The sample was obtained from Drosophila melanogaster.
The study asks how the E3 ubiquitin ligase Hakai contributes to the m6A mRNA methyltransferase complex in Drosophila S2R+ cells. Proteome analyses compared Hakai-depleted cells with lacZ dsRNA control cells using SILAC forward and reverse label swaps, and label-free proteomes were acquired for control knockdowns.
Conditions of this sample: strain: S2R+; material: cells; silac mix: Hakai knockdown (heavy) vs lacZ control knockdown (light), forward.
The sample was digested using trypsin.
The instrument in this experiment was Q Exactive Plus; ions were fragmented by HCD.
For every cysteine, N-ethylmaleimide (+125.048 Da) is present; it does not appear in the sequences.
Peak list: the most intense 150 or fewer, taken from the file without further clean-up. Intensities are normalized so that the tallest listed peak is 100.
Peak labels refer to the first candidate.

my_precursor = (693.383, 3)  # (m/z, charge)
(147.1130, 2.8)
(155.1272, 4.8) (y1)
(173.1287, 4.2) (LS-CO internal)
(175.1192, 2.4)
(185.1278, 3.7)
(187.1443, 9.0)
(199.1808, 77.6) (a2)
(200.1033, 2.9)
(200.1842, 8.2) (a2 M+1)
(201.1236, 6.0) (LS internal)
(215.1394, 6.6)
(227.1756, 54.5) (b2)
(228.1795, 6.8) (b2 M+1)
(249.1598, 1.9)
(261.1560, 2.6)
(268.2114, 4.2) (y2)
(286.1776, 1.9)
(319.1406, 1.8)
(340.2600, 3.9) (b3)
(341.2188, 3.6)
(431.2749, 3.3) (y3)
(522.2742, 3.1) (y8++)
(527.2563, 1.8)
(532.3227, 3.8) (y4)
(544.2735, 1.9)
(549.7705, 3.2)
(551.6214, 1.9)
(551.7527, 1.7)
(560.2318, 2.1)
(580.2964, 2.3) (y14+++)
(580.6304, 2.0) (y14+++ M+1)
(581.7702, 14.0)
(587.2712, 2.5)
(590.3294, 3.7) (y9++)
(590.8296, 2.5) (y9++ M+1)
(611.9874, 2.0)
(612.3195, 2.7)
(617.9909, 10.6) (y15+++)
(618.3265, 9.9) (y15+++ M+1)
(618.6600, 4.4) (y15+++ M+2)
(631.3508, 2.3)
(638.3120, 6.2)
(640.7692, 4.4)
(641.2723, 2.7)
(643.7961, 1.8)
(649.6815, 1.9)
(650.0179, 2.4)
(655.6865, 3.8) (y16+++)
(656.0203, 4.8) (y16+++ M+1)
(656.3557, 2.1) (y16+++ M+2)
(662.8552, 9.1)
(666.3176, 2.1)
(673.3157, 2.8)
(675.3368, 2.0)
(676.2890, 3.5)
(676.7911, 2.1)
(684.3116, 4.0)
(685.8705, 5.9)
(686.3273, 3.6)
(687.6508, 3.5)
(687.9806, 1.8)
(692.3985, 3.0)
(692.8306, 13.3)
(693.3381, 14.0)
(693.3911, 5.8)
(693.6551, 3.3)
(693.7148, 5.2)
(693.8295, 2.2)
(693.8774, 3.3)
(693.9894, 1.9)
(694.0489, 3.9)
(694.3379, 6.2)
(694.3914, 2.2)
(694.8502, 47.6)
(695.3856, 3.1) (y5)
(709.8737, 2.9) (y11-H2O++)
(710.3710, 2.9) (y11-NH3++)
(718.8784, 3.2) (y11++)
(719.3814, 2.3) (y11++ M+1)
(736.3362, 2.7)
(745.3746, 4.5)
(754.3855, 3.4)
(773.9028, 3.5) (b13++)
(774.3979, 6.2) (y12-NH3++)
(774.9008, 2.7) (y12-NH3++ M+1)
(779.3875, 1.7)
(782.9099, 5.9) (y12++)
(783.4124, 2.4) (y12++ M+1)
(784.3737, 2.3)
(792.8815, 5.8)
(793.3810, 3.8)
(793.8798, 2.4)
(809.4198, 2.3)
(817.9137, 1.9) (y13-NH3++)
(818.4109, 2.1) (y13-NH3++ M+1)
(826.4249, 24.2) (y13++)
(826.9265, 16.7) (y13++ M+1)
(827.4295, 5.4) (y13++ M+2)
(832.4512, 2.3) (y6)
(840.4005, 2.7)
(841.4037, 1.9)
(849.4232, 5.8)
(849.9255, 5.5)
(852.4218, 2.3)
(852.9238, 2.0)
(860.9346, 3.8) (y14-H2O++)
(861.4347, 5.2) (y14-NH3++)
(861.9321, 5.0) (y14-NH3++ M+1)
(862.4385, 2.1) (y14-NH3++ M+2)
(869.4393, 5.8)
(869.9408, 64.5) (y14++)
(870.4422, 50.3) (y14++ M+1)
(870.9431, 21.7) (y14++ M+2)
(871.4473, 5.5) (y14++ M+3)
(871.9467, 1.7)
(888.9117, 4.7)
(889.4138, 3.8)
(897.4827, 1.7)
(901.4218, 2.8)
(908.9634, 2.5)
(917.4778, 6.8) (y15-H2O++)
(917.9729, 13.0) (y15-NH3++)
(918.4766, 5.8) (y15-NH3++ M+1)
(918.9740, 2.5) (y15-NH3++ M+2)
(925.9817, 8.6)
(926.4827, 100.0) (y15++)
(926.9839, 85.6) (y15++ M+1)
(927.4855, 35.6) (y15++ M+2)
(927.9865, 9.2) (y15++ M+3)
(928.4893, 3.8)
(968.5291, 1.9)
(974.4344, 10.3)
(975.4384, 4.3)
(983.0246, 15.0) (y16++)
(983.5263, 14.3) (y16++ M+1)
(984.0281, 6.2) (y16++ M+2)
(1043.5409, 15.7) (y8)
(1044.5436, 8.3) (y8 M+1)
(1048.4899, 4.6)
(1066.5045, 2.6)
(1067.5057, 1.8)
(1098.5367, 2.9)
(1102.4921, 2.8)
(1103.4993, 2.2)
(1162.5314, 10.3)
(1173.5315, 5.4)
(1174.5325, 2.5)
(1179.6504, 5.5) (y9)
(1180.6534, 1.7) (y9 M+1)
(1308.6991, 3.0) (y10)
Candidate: LLLSSQQEK(+8)PNHYTYLK(+8)
Estimated confidence: confident
Close rivals: none
PTMs: a heavy SILAC label on K9 and a heavy SILAC label on K17
Formula: C82[13C]12H148N20[15N]4O28
Matched intensity: 68%
Protein match: RING finger protein unkempt (unk, Q86B79)
Protein's organism: Drosophila melanogaster
Observed mass: 2077.127 Da
Residues whose order the peaks leave open: P10-N11